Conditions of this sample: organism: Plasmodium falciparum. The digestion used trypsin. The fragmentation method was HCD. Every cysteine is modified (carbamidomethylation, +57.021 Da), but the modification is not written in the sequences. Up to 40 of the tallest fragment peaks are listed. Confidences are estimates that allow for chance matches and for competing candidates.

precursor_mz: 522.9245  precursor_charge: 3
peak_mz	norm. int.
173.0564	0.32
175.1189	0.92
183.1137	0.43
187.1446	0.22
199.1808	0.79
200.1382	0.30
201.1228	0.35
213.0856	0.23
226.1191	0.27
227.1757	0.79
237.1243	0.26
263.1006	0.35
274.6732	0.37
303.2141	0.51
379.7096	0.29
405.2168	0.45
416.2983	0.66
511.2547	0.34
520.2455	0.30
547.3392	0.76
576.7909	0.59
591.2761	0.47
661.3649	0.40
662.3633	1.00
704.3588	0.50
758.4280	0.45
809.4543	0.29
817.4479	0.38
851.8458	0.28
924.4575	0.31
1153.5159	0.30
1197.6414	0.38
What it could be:
  GDNKLDDFDMLKR (prob. 0.99)
Modifications: none | Molecular formula: C66H107N19O23S | Theoretical neutral mass: 1565.7508 Da | Precursor neutral mass: 1565.752 Da | Order not fixed by the main ion series: G1-D2, N3-K4
Ions assigned:
* 173.0564 = b2
* 175.1189 = y1
* 200.1382 = y3-NH3²⁺
* 263.1006 = internal DF
* 303.2141 = y2
* 405.2168 = y6²⁺
* 416.2983 = y3
* 511.2547 = b5-NH3
* 520.2455 = y8²⁺
* 547.3392 = y4
* 576.7909 = y9²⁺
* 662.3633 = y5
* 924.4575 = y7